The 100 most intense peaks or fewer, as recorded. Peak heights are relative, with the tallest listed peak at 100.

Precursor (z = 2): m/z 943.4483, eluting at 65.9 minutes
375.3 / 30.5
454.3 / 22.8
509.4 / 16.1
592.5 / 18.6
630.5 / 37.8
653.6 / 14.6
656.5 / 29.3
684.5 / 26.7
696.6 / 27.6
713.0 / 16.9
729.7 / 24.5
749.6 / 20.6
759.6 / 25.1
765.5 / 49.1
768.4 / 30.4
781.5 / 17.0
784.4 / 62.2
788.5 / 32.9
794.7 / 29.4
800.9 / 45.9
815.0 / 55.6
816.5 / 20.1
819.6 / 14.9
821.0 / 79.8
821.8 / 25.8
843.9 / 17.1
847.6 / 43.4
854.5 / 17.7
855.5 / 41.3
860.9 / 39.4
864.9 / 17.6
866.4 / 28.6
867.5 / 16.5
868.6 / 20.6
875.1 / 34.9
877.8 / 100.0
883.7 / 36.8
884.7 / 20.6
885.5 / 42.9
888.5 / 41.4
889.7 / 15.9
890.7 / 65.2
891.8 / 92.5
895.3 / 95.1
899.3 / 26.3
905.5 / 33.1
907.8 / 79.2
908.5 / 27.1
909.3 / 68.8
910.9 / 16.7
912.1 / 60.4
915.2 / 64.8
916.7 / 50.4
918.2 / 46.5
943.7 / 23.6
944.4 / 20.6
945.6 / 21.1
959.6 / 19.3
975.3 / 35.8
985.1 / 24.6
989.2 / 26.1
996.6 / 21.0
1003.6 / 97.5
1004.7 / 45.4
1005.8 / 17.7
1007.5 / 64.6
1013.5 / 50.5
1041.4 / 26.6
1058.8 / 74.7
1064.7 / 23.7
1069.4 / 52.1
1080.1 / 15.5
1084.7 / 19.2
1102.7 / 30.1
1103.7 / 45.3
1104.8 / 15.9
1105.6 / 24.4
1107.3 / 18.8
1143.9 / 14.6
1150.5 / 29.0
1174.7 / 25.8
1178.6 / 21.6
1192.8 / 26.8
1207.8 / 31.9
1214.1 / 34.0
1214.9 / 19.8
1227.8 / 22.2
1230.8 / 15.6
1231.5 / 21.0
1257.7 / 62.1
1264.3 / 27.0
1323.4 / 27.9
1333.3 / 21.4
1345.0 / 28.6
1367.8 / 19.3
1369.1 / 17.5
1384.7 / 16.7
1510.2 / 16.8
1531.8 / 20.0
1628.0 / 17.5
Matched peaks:
375.3 → b3
630.5 → y5
656.5 → b6
713.0 → y12(2+)
759.6 → y6
784.4 → b7
821.0 → y14(2+)
866.4 → b8-17
867.5 → b8-17 iso1
890.7 → y7
996.6 → b9
1003.6 → y8
1004.7 → y8 iso1
1084.7 → y9-18
1102.7 → y9
1230.8 → y10
1367.8 → y11
1384.7 → b12
Likeliest peptide: MNESGHQVLMEQDVLR (prob. 99%)
Modifications: none | Intensity explained: 19% | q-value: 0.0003 | Organism: Haloferax volcanii | Observed mass: 1884.882 Da | Residues whose order the peaks leave open: M1-N2, D13-R16

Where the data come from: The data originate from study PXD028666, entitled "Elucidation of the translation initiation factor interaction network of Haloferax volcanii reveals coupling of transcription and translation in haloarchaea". The specimen is from Haloferax volcanii. Sample conditions: material: cytoplasmic extract, nickel affinity eluate; extract: His6-tag co-affinity isolation, tryptic digest. Digested with trypsin. MS2 spectra: CID, acquired on LTQ Orbitrap Velos. The fragment scans are low resolution (about ±0.5 m/z).